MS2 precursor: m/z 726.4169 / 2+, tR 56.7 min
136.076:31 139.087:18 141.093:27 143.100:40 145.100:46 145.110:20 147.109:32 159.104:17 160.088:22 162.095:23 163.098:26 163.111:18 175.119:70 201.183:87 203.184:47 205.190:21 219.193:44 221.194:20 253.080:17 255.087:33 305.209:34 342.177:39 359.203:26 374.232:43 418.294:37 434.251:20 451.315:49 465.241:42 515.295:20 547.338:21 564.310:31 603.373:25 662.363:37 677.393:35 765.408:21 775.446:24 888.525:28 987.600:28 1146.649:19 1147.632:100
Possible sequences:
1. [iTRAQ8plex]-C[Carbamidomethyl]VLIFGVPSR 99%
Formula: C59[13C]7H110N17[15N]O16S; Theoretical neutral mass: 1450.8273 Da; Precursor error: -5.5 ppm; Share of listed intensity explained: 28%; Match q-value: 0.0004; Protein match: Delta-aminolevulinic acid dehydratase (ALAD, P13716); Organism: Homo sapiens; Residues whose order the peaks leave open: G6-V7, P8-S9
Interpreted peaks: y1 at 175.119 | y3-NH3 at 342.177 | y3 at 359.203 | b1 at 465.241 | y5 at 515.295 | b2 at 564.310 | y6 at 662.363 | b3 at 677.393 | y7 at 775.446 | y8 at 888.525 | y9 at 987.600

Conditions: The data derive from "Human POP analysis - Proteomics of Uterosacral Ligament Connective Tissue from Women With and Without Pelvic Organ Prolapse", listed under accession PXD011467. This one is from Homo sapiens. Experimental condition: material: uterosacral ligament connective tissue. Protein digestion was performed with trypsin. Measured on Q Exactive.